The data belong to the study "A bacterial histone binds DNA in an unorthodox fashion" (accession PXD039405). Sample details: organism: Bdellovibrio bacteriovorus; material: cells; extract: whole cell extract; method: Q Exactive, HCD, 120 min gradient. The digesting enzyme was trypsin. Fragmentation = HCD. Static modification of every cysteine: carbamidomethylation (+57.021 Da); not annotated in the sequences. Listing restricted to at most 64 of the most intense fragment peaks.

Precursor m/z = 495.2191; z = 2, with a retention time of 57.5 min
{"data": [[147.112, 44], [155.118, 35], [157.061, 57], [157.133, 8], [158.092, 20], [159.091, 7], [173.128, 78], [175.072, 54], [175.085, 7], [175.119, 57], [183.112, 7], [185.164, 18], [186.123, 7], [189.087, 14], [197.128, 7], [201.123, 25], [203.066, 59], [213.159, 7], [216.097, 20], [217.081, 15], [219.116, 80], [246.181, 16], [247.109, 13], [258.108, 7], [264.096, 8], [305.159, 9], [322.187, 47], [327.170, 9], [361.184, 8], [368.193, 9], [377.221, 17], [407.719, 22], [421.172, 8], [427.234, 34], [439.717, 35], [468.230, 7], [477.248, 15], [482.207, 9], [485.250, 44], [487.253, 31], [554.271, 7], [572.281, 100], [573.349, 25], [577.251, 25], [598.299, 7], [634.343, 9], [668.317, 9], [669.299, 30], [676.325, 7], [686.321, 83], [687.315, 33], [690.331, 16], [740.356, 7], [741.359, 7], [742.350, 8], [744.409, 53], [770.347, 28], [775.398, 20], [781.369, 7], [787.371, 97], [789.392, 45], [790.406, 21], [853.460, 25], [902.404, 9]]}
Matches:
1. SDTNSYFR (0.99)
Mods: none
Monoisotopic mass: 988.4250 Da
Error: -1.4 ppm
Matched intensity: 40%
Bonds covered: 7 of 7
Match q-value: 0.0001
Protein: Ribosomal protein L11 methyltransferase (prmA, Q6MI97)
Protein positions: 2-9
Organism: Bdellovibrio bacteriovorus
Residues whose order the peaks leave open: none
Interpreted peaks: 158.092 [y1-NH3], 175.072 [a2], 175.119 [y1], 203.066 [b2], 305.159 [y2-NH3], 322.187 [y2], 485.250 [y3], 554.271 [y4-H2O], 572.281 [y4], 668.317 [y5-H2O], 669.299 [y5-NH3], 686.321 [y5], 770.347 [y6-NH3], 787.371 [y6], 902.404 [y7]